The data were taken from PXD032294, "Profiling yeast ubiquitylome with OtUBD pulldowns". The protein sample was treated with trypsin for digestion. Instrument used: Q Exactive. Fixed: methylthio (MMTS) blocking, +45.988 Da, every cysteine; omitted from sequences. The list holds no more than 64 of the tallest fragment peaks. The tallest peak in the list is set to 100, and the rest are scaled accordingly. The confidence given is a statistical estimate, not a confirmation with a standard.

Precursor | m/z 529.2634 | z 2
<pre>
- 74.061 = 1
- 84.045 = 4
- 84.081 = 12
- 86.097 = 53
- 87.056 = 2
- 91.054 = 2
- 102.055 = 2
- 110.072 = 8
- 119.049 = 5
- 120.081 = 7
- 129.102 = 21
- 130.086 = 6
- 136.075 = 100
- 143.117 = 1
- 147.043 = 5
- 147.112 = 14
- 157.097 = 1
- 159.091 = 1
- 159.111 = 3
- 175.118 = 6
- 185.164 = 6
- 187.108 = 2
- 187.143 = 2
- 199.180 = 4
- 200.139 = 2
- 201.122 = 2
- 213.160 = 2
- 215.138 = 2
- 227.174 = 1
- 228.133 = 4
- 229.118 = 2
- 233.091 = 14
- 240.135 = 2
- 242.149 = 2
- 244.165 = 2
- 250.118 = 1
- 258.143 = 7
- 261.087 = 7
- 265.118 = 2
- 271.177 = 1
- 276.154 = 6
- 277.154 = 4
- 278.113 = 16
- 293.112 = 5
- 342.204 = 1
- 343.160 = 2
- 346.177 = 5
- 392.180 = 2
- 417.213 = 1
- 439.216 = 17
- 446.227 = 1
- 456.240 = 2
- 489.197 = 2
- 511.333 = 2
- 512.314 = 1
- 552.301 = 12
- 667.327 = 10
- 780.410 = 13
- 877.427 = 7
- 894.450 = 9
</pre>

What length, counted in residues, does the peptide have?
A total of 8 residues.

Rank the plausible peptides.
1. YNLDIYEK - confident

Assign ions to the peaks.
84.045 immonium E-H2O
84.081 immonium K-NH3
86.097 immonium L/I
87.056 immonium N
102.055 immonium E
129.102 y1-H2O
130.086 y1-NH3
136.075 immonium Y
147.112 y1
200.139 internal NL-CO
201.122 internal LD-CO
228.133 internal NL
229.118 internal LD
250.118 a2
258.143 y2-H2O
261.087 b2-NH3
265.118 internal YE-CO
276.154 y2
277.154 internal IY
278.113 b2
293.112 internal YE
342.204 internal LDI
343.160 internal NLD
392.180 internal DIY
439.216 y3
456.240 internal NLDI
489.197 b4-NH3
552.301 y4
667.327 y5
780.410 y6
877.427 y7-NH3
894.450 y7

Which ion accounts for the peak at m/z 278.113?
The ion b2 gives the peak at m/z 278.113; it corresponds to the first 2 residues (YN), charge 1+.

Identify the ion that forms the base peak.
It is immonium Y at m/z 136.075: the immonium ion of tyrosine.

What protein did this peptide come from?
Serine/threonine-protein phosphatase 2B catalytic subunit A2 (CMP2, P14747), residues 224 to 231.